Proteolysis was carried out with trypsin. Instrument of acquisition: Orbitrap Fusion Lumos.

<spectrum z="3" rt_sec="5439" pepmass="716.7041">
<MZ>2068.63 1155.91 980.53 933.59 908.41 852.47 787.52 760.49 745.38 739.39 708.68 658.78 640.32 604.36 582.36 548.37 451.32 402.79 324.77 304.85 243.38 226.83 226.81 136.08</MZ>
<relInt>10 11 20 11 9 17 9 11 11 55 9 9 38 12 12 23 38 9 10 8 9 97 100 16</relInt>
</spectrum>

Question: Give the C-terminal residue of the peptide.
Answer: It is lysine (K).

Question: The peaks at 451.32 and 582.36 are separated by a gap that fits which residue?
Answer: Observed 131.04, residue mass 131.04, matched to methionine (M).

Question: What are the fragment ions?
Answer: 136.08 is imm. Y; 451.32 is y1+; 582.36 is y2+; 640.32 is b3+; 739.39 is b4+; 852.47 is b5+; 980.53 is b6+

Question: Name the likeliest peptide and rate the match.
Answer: (tmtpro)-GYDVLQYFEM(ox)MK(tmtpro)
Confidence in the match: very strong

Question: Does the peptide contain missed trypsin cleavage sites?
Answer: No missed cleavages.

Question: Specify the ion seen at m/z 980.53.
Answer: That's b6+ at m/z 980.53, in other words the first 6 residues (GYDVLQ), charge 1+.

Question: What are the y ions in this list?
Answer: y1 and y2.